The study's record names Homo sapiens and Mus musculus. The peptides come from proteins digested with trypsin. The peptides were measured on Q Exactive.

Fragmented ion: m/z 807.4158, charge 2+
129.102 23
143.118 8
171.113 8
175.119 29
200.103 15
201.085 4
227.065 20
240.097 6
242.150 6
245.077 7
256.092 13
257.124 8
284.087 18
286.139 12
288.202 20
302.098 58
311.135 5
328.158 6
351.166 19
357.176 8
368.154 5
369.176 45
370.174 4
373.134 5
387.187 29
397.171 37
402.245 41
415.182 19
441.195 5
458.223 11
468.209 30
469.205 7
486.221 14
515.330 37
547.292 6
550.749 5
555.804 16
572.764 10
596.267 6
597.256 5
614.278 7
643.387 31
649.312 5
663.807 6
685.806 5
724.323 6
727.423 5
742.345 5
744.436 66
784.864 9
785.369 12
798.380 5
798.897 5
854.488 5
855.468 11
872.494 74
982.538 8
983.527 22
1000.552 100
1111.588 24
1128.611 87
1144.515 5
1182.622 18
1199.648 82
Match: EDGLAQQQTQLNLR
Conf.: 0.99
Mods: none; Chemical formula: C66H112N22O25; Mass error: +0.1 ppm; Explained intensity: 82%; Bond coverage: 12 of 13; Residues whose order the peaks leave open: E1-D2
Fragment ions: 175.12 (y(1)); 288.20 (y(2)); 402.25 (y(3)); 515.33 (y(4)); 643.39 (y(5)); 744.44 (y(6)); 872.49 (y(7)); 1000.55 (y(8)); 1128.61 (y(9)); 1199.65 (y(10)); 245.08 (b(2)); 302.10 (b(3)); 415.18 (b(4)); 486.22 (b(5)); 614.28 (b(6)); 854.49 (y(7)-H2O); 855.47 (y(7)-NH3); 982.54 (y(8)-H2O); 983.53 (y(8)-NH3); 1111.59 (y(9)-NH3); 555.80 (y(9)-H2O++); 1182.62 (y(10)-NH3); 227.07 (b(2)-H2O); 284.09 (b(3)-H2O); 397.17 (b(4)-H2O); 468.21 (b(5)-H2O); 596.27 (b(6)-H2O); 597.26 (b(6)-NH3); 724.32 (b(7)-H2O); 387.19 (a(4)); 458.22 (a(5)); 798.90 (precursor-NH3++); 143.12 (int GL-CO); 171.11 (int GL); 200.10 (int AQ); 242.15 (int QL); 257.12 (int QQ); 286.14 (int DGL); 357.18 (int DGLA)